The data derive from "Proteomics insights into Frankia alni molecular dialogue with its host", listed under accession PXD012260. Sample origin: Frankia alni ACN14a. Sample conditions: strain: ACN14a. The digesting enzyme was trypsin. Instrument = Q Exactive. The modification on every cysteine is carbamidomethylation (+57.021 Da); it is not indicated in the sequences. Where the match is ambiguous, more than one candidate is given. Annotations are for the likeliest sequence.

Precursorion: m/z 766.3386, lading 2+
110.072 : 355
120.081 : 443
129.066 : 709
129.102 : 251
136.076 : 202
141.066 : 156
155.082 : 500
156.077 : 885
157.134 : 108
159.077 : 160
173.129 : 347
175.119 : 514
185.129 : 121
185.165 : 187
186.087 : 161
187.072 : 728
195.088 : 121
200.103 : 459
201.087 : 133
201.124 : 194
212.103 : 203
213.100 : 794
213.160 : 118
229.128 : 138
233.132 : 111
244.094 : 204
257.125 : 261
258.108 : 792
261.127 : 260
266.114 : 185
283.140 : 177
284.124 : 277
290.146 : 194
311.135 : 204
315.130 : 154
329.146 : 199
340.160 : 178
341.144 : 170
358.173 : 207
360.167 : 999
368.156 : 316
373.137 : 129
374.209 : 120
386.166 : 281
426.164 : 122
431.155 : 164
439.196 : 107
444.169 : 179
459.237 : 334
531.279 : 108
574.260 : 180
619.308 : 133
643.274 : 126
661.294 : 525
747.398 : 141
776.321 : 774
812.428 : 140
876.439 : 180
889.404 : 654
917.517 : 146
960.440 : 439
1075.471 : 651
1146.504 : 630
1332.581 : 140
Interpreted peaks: 156.077 y1 +H | 213.100 y2 +G | 360.167 y3 +F | 459.237 y4 +V | 574.260 y5 +D | 661.294 y6 +S | 776.321 y7 +D | 889.404 y8 +L | 960.440 y9 +A | 1075.471 y10 +D | 1146.504 y11 +A | 1332.581 y13 +GE | 129.066 b2 +GA | 200.103 b3 +A | 257.125 b4 +G | 386.166 b5 +E | 643.274 b8 +ADA | 195.088 y2-H2O | 368.156 b5-H2O | 439.196 b6-H2O | 229.128 a4 | 358.173 a5 | 157.134 int. AL-CO | 159.077 int. GE-CO | 185.129 int. AL | 187.072 int. GE | 201.087 int. EA | 258.108 int. AGE | 329.146 int. AAGE | 373.137 int. GEAD | 110.072 imm(H) | 120.081 imm(F)
Leading candidate: GAAGEADALDSDVFGH
Conf.: almost certain, 99%
Mods: none
Bonds covered: 14 of 15
Protein match: 2,5-diketo-D-gluconate reductase A (dkgA, Q0RPK6)
Location: 266-281
Observed mass: 1530.663 Da
Order not shown by the fragments: G1-A2